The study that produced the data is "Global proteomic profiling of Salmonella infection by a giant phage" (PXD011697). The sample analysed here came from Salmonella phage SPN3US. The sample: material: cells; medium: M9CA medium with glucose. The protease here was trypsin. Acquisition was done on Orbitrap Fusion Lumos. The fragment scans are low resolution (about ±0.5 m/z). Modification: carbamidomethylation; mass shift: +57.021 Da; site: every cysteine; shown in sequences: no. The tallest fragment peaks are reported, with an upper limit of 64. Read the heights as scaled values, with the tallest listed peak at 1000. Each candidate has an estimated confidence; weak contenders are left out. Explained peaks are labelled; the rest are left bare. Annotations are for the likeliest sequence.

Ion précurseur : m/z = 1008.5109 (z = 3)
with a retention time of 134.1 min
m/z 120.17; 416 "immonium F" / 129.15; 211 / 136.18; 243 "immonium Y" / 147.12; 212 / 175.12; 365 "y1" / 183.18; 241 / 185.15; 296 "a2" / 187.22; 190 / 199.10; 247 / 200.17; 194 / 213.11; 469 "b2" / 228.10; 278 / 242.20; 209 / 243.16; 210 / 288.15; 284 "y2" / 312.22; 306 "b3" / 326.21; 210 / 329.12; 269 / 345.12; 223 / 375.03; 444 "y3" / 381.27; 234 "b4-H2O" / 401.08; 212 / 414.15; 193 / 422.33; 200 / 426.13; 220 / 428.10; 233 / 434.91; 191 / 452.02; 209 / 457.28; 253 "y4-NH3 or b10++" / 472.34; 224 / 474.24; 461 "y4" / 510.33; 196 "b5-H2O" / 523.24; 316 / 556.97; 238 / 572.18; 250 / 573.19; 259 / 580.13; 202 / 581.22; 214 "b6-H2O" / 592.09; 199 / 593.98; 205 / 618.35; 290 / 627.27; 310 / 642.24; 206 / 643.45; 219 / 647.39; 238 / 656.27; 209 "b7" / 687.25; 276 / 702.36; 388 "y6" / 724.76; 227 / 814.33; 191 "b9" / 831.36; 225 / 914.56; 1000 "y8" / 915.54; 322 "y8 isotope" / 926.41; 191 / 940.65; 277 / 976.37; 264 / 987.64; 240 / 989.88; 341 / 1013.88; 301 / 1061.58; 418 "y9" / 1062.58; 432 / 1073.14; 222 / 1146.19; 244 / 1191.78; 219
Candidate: VIVSEAGASVYSASELAAQEFPDLDVSLR
Confidence in the match: very likely
Theoretical neutral mass: 3022.5135 Da
Mass error: -0.9 ppm
Explained intensity: 38%